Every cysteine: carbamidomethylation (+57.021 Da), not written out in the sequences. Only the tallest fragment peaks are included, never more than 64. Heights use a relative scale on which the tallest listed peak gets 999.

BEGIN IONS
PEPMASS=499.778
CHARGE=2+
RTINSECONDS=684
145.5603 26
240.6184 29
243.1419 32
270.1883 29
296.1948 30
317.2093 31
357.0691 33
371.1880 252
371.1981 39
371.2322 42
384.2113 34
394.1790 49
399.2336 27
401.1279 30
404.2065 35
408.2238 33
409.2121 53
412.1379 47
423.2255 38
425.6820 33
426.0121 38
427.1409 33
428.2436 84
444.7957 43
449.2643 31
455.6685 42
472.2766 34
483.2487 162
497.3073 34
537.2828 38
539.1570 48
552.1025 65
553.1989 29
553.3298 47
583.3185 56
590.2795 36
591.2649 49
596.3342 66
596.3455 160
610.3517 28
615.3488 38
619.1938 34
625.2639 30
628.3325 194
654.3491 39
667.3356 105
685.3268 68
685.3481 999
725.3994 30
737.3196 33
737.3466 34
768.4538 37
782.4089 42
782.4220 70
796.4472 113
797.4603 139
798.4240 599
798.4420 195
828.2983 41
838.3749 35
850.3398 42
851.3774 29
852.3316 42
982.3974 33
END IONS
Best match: SLIGEKPAPS
Confidence: 98%
Modified residues: none
Elemental formula: C44H75N11O15
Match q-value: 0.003
Precursor neutral mass: 997.541 Da
Specificity: one end was not made by the enzyme
Fragment assignments: y4 at 371.19; y6 at 628.33; y7 at 685.35; y8 at 798.44; b4 at 371.23; b8 at 796.45; y7-18 at 667.34; b3-18 at 296.19; b6-18 at 610.35

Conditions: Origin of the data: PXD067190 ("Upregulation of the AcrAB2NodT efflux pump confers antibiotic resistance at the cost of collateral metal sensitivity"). Organism(s): Caulobacter vibrioides. Experimental condition: material: whole cells (total protein fraction). Proteolysis: trypsin. Instrument for these spectra: timsTOF Pro.